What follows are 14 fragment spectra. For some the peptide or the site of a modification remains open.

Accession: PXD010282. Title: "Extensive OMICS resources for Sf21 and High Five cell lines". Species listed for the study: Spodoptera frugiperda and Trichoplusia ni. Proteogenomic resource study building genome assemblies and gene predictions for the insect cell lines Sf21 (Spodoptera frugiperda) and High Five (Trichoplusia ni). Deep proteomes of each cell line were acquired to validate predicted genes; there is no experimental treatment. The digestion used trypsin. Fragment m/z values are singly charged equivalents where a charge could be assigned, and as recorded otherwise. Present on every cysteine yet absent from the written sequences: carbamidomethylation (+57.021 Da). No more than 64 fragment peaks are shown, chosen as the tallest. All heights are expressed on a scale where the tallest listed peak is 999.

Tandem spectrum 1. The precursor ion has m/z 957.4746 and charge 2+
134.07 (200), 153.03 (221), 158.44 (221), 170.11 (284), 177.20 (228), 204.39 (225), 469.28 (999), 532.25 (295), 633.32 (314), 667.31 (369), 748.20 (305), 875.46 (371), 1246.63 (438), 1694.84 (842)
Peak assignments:
y5: 633.32
y7: 875.46
y11: 1246.63
y15: 1694.84
b6: 667.31
Call: FAPDHVNSGIIEETQQK isolated at M+1
Est. probability: 0.90
Could also be: none found

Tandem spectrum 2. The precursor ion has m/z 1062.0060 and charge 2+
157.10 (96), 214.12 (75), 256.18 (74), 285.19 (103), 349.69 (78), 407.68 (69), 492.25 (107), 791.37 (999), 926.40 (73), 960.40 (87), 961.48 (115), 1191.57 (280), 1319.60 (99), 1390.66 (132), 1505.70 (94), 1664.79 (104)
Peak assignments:
y3: 492.25
y6: 791.37
y8: 961.48
y10: 1191.57
y12: 1390.66
y13: 1505.70
b2: 157.10
b3: 214.12
Call: GVGVFGTDAQETGIPSDVW(diox)R
Est. probability: 0.40
Could also be: none found

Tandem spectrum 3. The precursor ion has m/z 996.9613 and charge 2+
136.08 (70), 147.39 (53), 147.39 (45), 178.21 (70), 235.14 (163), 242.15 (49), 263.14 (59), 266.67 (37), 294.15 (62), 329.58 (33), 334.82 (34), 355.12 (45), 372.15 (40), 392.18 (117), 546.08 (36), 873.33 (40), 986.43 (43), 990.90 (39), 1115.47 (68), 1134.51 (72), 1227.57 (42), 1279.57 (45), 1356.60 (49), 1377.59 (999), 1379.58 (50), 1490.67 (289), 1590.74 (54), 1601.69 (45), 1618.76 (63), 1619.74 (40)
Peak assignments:
b2: 263.14
b3: 392.18
b9: 1134.51
b12: 1377.59
b13: 1490.67
b14: 1618.76
y11-H2O: 1227.57
y12-H2O: 1356.60
b14-NH3: 1601.69
a2: 235.14
a14: 1590.74
internal IQ: 242.15
Imm-Y: 136.08
Call: VYELNERDDGADIQENL
Est. probability: 0.85
Could also be: none found

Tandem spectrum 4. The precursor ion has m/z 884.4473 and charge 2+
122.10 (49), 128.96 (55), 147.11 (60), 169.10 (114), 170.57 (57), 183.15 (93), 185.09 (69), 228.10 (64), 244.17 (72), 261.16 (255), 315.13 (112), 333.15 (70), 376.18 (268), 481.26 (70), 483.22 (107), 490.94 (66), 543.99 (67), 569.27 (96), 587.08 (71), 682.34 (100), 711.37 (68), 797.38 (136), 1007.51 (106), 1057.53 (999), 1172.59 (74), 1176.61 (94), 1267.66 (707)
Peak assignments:
y1: 147.11
y2: 261.16
y3: 376.18
y9: 1057.53
y11: 1267.66
b8: 711.37
b3-H2O: 228.10
b4-H2O: 315.13
b6-H2O: 483.22
internal PA: 169.10
internal SP: 185.09
internal PSQQQ: 569.27
Call: TGSSPAPLPSQQQIN(deam)NK
Est. probability: 0.85
Could also be: none found

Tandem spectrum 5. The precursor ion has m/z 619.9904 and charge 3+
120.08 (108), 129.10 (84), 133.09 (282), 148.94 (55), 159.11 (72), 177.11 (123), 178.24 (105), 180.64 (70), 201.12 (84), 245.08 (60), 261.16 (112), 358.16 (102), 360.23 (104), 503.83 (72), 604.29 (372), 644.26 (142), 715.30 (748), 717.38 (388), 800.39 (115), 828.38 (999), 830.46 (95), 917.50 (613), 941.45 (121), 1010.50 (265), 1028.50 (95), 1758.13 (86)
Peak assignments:
y2: 261.16
y3: 360.23
y5: 604.29
y6: 717.38
y7: 830.46
y8: 917.50
b2: 245.08
b5: 644.26
b6: 715.30
b6++: 358.16
b7: 828.38
b8: 941.45
b9: 1028.50
y1-H2O: 129.10
b9-H2O: 1010.50
a7: 800.39
internal LS: 201.12
Call: N(deam)ERENAILSLIDEVNK
Est. probability: 0.85
Could also be: NEREN(deam)AILSLIDEVNK [0.10]
Too few site-determining ions to place the modification firmly.

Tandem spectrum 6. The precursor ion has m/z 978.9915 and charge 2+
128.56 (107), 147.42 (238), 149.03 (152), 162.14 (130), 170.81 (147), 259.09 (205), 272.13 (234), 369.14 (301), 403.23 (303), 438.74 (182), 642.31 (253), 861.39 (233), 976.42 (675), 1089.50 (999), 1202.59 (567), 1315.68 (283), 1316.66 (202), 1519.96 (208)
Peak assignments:
y4: 403.23
y8: 861.39
y9: 976.42
y10: 1089.50
y11: 1202.59
y12: 1315.68
b3: 272.13
b6: 642.31
internal EE: 259.09
Call: AAEEQIIILN(deam)DDIDAANK
Est. probability: 0.90
Could also be: none found

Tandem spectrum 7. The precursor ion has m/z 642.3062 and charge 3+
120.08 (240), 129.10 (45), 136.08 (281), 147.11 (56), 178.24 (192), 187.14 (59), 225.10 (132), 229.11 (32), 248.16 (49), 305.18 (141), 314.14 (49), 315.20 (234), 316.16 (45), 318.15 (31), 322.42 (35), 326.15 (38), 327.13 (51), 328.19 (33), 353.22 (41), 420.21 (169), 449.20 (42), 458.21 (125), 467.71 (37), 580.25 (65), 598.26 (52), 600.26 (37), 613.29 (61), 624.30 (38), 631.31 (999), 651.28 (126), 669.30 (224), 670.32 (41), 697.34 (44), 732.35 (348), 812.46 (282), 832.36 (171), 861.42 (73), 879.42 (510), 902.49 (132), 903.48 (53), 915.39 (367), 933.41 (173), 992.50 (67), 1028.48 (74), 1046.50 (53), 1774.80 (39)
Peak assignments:
y1: 147.11
y3: 305.18
y4: 420.21
y6: 631.31
y6++: 316.16
y7: 732.35
y8: 879.42
y9: 992.50
b2: 225.10
b6: 598.26
b7: 669.30
b8: 832.36
b9: 933.41
b10: 1046.50
y1-H2O: 129.10
y6-H2O: 613.29
y8-H2O: 861.42
b6-H2O: 580.25
b7-H2O: 651.28
b7-H2O++: 326.15
b9-H2O: 915.39
b9-H2O++: 458.21
b10-H2O: 1028.48
internal PNN(deam): 327.13
Imm-F: 120.08
Imm-Y: 136.08
Call: SHNTGTAYTLFTPNN(deam)SAK
Est. probability: 0.90
Could also be: SHNTGTAYTLFTPN(deam)NSAK [0.10]
Too few site-determining ions to place the modification firmly.

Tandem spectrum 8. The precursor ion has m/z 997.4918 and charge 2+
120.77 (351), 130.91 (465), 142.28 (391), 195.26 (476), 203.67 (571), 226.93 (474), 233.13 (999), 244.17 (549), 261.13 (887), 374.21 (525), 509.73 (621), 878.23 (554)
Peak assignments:
y2: 244.17
b2: 261.13
b3: 374.21
a2: 233.13
Call: M(ox)LLSSPEYHSFEQLAPK isolated at M+1
Est. probability: 0.40
Could also be: none found

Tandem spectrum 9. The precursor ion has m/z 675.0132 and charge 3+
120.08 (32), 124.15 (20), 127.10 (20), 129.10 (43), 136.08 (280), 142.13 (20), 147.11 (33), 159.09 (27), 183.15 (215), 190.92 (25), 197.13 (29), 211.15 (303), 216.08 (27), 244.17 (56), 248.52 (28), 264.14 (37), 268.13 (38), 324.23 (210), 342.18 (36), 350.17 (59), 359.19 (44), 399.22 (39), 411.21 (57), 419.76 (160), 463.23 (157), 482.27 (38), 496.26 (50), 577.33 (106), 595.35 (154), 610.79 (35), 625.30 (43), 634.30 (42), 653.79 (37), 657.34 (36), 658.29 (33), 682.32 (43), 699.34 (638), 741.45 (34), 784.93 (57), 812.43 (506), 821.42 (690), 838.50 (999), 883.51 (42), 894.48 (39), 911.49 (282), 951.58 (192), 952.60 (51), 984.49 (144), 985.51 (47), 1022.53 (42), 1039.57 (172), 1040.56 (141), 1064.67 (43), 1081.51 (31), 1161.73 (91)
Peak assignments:
y1: 147.11
y3: 359.19
y4: 496.26
y5: 625.30
y7: 821.42
y7++: 411.21
y8: 984.49
b5: 699.34
b5++: 350.17
b6: 812.43
b7: 911.49
b8: 1039.57
y1-H2O: 129.10
b5-NH3: 682.32
b7-NH3: 894.48
b8-NH3: 1022.53
a7: 883.51
internal PV: 197.13
internal PVEH: 463.23
Imm-Y: 136.08
Call: (carb)-RELQELVQYPVEHPDK
Est. probability: 0.70
Could also be: none found

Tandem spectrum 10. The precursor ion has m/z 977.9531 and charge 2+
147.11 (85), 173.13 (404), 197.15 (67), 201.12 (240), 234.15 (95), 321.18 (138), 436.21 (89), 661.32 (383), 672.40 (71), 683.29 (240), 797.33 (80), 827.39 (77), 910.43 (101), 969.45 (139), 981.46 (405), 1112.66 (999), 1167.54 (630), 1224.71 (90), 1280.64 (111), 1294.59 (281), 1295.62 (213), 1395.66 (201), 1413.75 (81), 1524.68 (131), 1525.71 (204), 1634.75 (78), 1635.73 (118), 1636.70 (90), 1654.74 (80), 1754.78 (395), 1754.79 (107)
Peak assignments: none made
Call: not identified

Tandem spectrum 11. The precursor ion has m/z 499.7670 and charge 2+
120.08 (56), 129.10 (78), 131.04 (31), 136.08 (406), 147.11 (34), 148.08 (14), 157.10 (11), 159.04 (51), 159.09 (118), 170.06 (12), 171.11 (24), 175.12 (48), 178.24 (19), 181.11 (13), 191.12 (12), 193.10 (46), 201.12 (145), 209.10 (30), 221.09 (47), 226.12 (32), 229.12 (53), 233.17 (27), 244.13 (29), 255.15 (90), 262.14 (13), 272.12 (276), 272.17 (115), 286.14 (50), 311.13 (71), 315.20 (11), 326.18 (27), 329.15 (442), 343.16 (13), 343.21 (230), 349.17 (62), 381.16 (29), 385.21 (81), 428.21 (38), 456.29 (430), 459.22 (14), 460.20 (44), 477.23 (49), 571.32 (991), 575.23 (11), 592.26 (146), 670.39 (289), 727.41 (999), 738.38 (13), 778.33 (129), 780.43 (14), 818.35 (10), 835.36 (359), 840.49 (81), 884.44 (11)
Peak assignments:
y1: 175.12
y2: 272.17
y3: 343.21
y4: 456.29
y5: 571.32
y6: 670.39
y7: 727.41
y8: 840.49
b1: 159.04
b2: 272.12
b3: 329.15
b4: 428.21
y2-NH3: 255.15
y3-NH3: 326.18
b3-H2O: 311.13
a1: 131.04
a2: 244.13
internal GV-CO: 129.10
internal GV: 157.10
internal LG: 171.11
internal DI-CO: 201.12
internal DI: 229.12
internal LGVD: 385.21
Call: (carb)-DLGVDIAPR
Est. probability: 0.90
Could also be: none found

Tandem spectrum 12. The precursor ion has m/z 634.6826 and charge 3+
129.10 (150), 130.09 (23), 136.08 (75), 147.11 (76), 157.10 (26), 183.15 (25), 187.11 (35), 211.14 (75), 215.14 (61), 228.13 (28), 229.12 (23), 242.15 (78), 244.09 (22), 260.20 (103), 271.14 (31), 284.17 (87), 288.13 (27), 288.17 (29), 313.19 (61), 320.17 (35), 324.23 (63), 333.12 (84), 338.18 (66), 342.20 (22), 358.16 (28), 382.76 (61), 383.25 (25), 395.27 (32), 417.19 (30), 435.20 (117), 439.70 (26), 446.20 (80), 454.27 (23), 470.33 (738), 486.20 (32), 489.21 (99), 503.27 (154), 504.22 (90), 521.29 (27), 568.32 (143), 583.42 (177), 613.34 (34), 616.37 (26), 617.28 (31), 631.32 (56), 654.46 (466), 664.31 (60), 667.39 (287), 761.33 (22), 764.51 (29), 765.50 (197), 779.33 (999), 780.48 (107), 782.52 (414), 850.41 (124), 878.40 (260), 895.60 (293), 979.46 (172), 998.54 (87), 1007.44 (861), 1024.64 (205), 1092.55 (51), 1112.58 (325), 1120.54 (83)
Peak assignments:
y1: 147.11
y2: 260.20
y4: 470.33
y5: 583.42
y6: 654.46
y7: 782.52
y8: 895.60
y9: 1024.64
b2: 320.17
b3: 435.20
b5: 664.31
b6: 779.33
b7: 878.40
b7++: 439.70
b8: 1007.44
b9: 1120.54
y1-H2O: 129.10
y1-NH3: 130.09
y7-NH3++: 383.25
b3-H2O: 417.19
b6-H2O: 761.33
a7: 850.41
a8: 979.46
internal LP-CO: 183.15
internal LP: 211.14
internal VE: 229.12
internal LQ: 242.15
internal QD: 244.09
internal LQA: 313.19
internal LPL: 324.23
internal VEL: 342.20
internal ALPL: 395.27
Imm-Y: 136.08
Call: YRN(deam)TQDVELQALPLLK
Est. probability: 0.95
Could also be: none found

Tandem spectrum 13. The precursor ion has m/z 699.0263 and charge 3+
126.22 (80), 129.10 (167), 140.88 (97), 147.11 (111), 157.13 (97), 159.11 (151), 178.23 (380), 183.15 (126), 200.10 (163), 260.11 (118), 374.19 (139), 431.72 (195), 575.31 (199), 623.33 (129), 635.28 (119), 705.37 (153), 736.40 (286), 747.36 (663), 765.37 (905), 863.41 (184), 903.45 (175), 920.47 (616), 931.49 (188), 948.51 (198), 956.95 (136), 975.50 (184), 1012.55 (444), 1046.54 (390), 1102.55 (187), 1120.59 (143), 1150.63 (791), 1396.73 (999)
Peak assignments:
y1: 147.11
y6: 705.37
y8: 920.47
b7: 765.37
b8++: 431.72
b9: 975.50
b10: 1046.54
y1-H2O: 129.10
y8-NH3: 903.45
y10-NH3: 1102.55
b7-H2O: 747.36
b7-H2O++: 374.19
internal AQ: 200.10
Call: LRGGYMSPLAQNTSEDVKK isolated at M+1
Est. probability: 0.90
Could also be: none found

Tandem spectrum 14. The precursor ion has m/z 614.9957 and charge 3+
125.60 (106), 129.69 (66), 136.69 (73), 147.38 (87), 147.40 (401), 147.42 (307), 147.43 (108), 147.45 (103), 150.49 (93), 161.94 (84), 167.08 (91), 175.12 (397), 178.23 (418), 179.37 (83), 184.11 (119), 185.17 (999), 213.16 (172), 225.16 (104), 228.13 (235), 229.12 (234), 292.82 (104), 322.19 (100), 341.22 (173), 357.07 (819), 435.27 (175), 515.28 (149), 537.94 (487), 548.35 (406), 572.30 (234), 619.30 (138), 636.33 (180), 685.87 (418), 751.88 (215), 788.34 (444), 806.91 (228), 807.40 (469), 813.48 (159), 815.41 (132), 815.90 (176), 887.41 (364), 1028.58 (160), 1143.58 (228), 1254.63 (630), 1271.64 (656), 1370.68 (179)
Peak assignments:
y1: 175.12
y2: 322.19
y3: 435.27
y4: 548.35
y6: 813.48
y8: 1028.58
y9: 1143.58
y9++: 572.30
y10: 1271.64
y10++: 636.33
y11++: 685.87
y13++: 815.41
b2: 213.16
b3: 341.22
y10-NH3: 1254.63
y13-NH3++: 806.91
b13-H2O++: 751.88
a2: 185.17
internal VQ: 228.13
Call: IVQMVQDNTHQLIFR isolated at M+1
Est. probability: 0.99
Could also be: none found